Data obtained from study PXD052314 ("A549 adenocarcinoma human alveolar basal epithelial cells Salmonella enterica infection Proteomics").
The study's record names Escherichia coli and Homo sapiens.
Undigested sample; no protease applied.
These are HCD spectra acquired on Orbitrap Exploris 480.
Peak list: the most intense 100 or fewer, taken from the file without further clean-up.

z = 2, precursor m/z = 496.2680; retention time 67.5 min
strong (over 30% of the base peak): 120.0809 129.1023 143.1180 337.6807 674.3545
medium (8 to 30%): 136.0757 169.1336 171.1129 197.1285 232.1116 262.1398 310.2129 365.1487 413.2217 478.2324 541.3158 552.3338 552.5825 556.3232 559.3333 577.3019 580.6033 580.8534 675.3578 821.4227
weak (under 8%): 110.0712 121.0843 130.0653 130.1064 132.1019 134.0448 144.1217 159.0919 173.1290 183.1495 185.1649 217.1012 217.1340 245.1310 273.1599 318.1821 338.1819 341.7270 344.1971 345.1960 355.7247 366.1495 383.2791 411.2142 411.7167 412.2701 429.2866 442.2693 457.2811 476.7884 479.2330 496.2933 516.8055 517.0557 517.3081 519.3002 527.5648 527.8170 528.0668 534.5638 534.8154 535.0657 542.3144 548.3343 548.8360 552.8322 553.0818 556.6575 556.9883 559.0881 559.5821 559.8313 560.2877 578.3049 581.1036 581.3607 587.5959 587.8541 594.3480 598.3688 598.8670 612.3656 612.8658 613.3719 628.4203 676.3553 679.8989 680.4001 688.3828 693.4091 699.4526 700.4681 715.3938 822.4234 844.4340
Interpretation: GIFPVLCKD
Confidence: 99%
Could also be: n/a
Calculated monoisotopic mass: 990.5208 Da; Precursor mass error: +0.6 ppm; Matched intensity: 59%; Bonds covered: 7 of 8; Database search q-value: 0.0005; Protein match: Pyruvate kinase PKM (PKM, P14618); Measured neutral mass: 990.521 Da; Residues whose order the peaks leave open: G1-I2
Ion assignments:
imm. F 120.0809
imm. F isotope 121.0843
y1 134.0448
a2 143.1180
a2 isotope 144.1217
PV-CO internal 169.1336
b2 171.1129
PV internal 197.1285
LC internal 217.1012
CK internal 232.1116
y2 262.1398
PVL internal 310.2129
b3 318.1821
y6++ 337.6807
y6++ isotope 338.1819
FPV internal 344.1971
LCK internal 345.1960
y3 365.1487
y3 isotope 366.1495
y7++ 411.2142
y7++ isotope 411.7167
PVLC internal 413.2217
IFPV internal 457.2811
y4 478.2324
y4 isotope 479.2330
PVLCK internal 541.3158
PVLCK internal isotope 542.3144
y5 577.3019
y5 isotope 578.3049
y6 674.3545
y6 isotope 675.3578
y6 2nd isotope 676.3553
y7 821.4227
y7 isotope 822.4234